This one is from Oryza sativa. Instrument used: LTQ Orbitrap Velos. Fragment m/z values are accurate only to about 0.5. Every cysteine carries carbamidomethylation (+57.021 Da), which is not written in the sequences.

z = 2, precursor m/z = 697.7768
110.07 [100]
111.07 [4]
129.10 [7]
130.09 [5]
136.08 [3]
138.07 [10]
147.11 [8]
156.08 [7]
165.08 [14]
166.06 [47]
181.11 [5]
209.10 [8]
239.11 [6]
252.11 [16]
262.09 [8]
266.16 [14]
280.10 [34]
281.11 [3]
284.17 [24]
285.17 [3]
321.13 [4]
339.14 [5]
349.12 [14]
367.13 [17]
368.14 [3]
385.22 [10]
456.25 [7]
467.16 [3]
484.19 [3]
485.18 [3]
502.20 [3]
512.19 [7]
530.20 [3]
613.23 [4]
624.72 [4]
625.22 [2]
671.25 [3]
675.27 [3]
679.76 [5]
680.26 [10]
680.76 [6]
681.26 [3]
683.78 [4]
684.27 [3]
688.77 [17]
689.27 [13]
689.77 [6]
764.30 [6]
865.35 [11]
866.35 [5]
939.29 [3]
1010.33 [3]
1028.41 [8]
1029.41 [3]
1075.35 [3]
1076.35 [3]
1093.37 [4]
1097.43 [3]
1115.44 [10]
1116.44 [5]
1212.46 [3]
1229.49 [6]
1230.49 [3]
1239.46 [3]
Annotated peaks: y1 (147.11), b2 (349.12), b3 (512.19), y1-H2O (129.10), y9-H3PO4 (1115.44), a2 (321.13), a3 (484.19), a4 (613.23), a5 (684.27), parent-H2O^2+ (688.77), Imm-H (110.07), Imm-Y (136.08), y9-H3PO4 M+1 (1116.44)
Shortlist:
1. T(ph)S(ph)YEAWHGRK - 60%
2. T(ph)SY(ph)EAWHGRK - 30%
3. TS(ph)Y(ph)EAWHGRK - 5%
The doubt is over which residue is modified.
Precursor neutral mass: 1393.539 Da